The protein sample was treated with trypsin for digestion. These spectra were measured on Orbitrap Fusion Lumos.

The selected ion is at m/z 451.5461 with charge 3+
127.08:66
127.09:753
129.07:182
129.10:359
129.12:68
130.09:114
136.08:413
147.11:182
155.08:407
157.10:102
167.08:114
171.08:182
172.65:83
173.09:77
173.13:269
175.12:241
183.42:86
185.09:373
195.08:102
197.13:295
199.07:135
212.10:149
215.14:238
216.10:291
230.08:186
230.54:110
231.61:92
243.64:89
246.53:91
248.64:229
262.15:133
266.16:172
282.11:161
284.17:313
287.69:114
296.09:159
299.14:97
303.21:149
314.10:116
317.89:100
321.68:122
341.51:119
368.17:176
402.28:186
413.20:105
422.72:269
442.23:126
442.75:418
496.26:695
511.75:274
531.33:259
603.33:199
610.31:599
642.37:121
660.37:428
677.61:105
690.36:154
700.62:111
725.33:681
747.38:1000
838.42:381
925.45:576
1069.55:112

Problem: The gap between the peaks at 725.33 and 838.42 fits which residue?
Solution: Observed 113.09, residue mass 113.08, matched to leucine or isoleucine (L/I).

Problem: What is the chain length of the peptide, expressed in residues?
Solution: A total of 12 residues.

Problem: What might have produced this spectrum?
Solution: TNDPSIDNPHSR, 0.99

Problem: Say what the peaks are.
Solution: 175.12 (y1) | 199.07 (b2-NH3) | 216.10 (b2) | 248.64 (y4²⁺) | 262.15 (y2) | 314.10 (b3-NH3) | 341.51 (y9³⁺) | 413.20 (DPSI internal) | 496.26 (y4) | 511.75 (y9²⁺) | 610.31 (y5) | 725.33 (y6) | 838.42 (y7) | 925.45 (y8)